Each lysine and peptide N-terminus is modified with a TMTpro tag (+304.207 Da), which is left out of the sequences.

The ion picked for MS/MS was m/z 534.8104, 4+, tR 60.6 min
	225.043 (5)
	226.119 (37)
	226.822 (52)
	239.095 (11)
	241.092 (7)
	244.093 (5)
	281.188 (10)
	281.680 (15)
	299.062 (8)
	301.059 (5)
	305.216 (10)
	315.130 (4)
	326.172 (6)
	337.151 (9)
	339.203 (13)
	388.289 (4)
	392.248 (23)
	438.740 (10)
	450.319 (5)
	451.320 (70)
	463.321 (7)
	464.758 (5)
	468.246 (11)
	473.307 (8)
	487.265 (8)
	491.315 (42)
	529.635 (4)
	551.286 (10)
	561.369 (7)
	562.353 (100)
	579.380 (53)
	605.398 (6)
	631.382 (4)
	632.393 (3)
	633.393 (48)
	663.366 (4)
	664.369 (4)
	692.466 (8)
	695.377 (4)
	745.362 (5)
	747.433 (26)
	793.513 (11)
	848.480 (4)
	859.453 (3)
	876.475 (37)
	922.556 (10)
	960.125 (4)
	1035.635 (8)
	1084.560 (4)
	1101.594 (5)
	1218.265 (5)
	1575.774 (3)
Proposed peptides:
1) SVAANEPQIETLQK (prob. 99%)
Mods: only the fixed ones | Molecular formula: C81[13C]14H160N20[15N]4O30 | Calculated mass: 2135.2083 Da | Bond coverage: 12 of 13 | Protein's organism: Bdellovibrio bacteriovorus | Observed mass: 2135.212 Da | Residues the ladder does not order: P7-Q8
Peak labels:
m/z 451.32: y1
m/z 579.38: y2
m/z 692.47: y3
m/z 793.51: y4
m/z 922.56: y5
m/z 1035.64: y6
m/z 392.25: b1
m/z 491.32: b2
m/z 562.35: b3
m/z 633.39: b4
m/z 747.43: b5
m/z 876.48: b6
m/z 1101.59: b8
m/z 561.37: y2-H2O
m/z 281.68: y2-NH3^2
m/z 473.31: b2-H2O
m/z 859.45: b6-NH3
m/z 1084.56: b8-NH3
m/z 463.32: a2
m/z 605.40: a4
m/z 848.48: a6
m/z 226.12: PQ internal
m/z 244.09: NE internal
m/z 315.13: ANE internal
m/z 339.20: PQI internal
m/z 468.25: EPQI internal
m/z 305.22: whole tag

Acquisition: The biological material was derived from Bdellovibrio bacteriovorus HD100. Conditions of this sample: strain: HD100 and K-12 MG1655; material: cell pellet; genotype: wild type; medium: Ca/HEPES buffer. Protein cleavage by trypsin. The instrument in this experiment was Orbitrap Fusion Lumos.